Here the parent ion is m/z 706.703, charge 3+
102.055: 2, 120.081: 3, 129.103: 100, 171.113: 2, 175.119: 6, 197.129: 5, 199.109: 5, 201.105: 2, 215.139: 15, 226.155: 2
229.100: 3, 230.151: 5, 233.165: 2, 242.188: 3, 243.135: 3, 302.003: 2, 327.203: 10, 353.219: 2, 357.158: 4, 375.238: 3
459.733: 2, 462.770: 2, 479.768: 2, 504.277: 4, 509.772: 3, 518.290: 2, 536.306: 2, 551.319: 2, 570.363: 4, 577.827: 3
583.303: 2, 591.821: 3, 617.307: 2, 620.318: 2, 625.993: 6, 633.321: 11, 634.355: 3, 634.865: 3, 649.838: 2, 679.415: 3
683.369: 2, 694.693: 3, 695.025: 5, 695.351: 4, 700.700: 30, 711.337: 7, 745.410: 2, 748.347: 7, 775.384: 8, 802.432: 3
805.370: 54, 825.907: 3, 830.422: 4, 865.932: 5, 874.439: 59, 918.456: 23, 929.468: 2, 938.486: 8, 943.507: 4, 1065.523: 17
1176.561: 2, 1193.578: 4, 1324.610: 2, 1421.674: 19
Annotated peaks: [(175.119, "y1+"), (375.238, "y3+"), (504.277, "y4+"), (633.321, "y5+"), (748.347, "y6+"), (805.370, "y7+"), (918.456, "y8+"), (459.733, "y8++"), (1065.523, "y9+"), (1193.578, "y10+"), (1324.610, "y11+"), (1421.674, "y12+"), (711.337, "y12++"), (775.384, "y13++"), (825.907, "y14++"), (874.439, "y15++"), (938.486, "y16++"), (625.993, "y16+++"), (243.135, "b2+"), (1176.561, "y10-NH3+"), (865.932, "y15-NH3++"), (353.219, "b3-H2O+"), (551.319, "b5-H2O+"), (679.415, "b6-H2O+"), (518.290, "b9-H2O++"), (591.821, "b10-H2O++"), (102.055, "a1+"), (215.139, "a2+"), (700.700, "precursor-H2O+++"), (171.113, "internal-LG"), (199.109, "internal-PT"), (201.105, "internal-PM-CO"), (226.155, "internal-KP"), (229.100, "internal-PM"), (230.151, "internal-TK"), (242.188, "internal-LK"), (327.203, "internal-KPT"), (357.158, "internal-PMQ"), (120.081, "imm. F")]
Rank 1: ELKPTKPMQFLGDEETVR (99%)
Formula: C93H152N24O30S; Calculated mass: 2117.0827 Da; Matched intensity: 68%; Cleavages seen: 15 of 17; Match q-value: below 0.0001; From protein: Phosphoglycerate mutase 2 (PGAM2, P15259)

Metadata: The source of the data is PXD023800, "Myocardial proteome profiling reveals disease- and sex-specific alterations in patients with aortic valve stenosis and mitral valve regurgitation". Taxon: Homo sapiens. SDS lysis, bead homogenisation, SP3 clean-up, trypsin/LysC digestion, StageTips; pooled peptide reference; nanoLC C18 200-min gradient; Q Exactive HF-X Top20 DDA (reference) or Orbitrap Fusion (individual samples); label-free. Sample details: run type: pooled QC; method: Q Exactive HF-X, label-free data-dependent acquisition, unfractionated. Proteins were cut into peptides with trypsin. Precursors were fragmented using HCD.